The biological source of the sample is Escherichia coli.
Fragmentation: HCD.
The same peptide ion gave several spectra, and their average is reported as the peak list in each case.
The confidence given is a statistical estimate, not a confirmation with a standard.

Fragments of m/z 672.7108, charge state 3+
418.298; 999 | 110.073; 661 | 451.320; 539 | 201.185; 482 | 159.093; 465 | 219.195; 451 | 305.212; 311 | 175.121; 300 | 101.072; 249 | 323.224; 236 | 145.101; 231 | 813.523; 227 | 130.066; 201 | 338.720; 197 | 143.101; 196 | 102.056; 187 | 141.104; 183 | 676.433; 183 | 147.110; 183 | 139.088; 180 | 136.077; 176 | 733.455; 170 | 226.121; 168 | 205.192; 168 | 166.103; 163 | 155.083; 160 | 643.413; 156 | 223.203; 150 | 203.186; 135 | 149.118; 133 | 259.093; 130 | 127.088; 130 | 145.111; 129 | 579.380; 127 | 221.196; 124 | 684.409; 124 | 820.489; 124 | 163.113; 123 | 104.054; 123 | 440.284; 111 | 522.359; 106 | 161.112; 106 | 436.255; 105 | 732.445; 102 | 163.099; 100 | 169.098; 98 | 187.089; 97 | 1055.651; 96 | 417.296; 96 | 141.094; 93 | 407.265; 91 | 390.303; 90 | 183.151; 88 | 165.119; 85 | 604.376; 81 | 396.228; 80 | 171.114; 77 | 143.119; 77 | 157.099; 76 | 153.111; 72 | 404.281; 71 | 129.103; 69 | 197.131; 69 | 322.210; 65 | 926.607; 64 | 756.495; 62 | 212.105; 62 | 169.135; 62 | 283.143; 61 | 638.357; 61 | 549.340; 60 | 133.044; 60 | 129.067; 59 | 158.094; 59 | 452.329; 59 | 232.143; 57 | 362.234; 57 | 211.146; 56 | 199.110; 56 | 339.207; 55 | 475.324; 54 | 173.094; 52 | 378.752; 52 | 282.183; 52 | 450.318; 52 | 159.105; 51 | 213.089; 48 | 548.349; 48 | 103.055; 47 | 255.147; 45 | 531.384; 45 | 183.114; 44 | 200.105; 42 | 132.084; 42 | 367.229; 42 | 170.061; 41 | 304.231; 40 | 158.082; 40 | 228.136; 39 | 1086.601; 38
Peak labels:
175.121 y1
684.409 y6
418.298 b1
604.376 b2
732.445 b3
158.094 y1-NH3
1086.601 b7-NH3
390.303 a1
101.072 immonium Q
159.093 immonium W
305.212 intact tag
Peptide candidates:
#1 [iTRAQ8plex]-IWQQATAQTPALLDR (90%)
Modified residues: an iTRAQ 8-plex tag on the N-terminus
Share of listed intensity explained: 21%
Backbone bonds with an ion: 5 of 14